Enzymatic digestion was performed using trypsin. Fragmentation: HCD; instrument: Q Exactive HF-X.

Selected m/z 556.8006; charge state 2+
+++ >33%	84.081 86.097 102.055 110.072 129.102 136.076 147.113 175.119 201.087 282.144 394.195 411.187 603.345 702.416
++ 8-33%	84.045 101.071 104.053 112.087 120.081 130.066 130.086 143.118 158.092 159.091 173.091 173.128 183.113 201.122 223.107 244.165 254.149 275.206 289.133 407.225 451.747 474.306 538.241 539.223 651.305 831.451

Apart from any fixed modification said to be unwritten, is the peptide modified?
The answer is yes: cyclisation to pyroglutamate on the N-terminus.

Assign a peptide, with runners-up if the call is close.
[-17.0265]-QVAEVEAQKK
Confidence: firm, 99%

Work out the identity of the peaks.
{"129.10": "y1-H2O+", "84.08": "Imm-K-NH3", "603.35": "y5+", "147.11": "y1+", "702.42": "y6+", "102.06": "Imm-E", "411.19": "b4+", "282.14": "b3+", "183.11": "a2+", "451.75": "y8++", "474.31": "y4+", "275.21": "y2+", "130.09": "y1-NH3+", "84.05": "a1+", "407.23": "y7-H2O++", "254.15": "a3+", "831.45": "y7+", "101.07": "Imm-Q"}

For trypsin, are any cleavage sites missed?
1, located after K9.